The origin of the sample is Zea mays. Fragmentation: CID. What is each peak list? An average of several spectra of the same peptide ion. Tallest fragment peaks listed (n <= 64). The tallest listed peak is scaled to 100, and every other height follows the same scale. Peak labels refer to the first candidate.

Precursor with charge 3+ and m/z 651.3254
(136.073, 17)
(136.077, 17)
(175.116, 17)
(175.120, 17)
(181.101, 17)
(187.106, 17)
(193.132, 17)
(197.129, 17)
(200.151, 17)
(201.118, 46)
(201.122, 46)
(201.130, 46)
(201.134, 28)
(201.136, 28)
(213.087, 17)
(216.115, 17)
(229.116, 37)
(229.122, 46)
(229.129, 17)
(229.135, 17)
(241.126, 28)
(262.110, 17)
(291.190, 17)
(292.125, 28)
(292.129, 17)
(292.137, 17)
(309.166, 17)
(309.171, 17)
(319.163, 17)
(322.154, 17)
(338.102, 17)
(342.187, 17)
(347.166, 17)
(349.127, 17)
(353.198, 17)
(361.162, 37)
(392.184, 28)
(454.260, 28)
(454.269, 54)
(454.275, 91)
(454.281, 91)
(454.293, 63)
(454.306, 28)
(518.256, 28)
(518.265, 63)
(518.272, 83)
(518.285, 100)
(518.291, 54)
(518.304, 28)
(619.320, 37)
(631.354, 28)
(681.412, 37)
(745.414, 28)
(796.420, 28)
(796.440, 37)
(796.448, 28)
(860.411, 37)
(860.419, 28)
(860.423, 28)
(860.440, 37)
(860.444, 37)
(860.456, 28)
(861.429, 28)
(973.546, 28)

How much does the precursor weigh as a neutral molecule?
Neutral mass: 1950.954 Da; formula: (m/z − 1.00728) × 3.

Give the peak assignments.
{"imm(Y)": 136.077, "y1": 175.120, "a2": 201.122, "b2": 229.116, "y2": 322.154, "b3": 392.184, "y4-CH4SO": 454.275, "y4": 518.272, "b5": 619.320, "y5": 631.354, "y6-CH4SO": 681.412, "y6": 745.414, "y7-CH4SO": 796.440, "y7": 860.423, "y8": 973.546}

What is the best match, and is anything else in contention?
DLYQVNM(ox)VLDNLPVM(ox)R
Confidence in the match: 0.99

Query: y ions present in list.
y1, y2, y4, y5, y6, y7 and y8.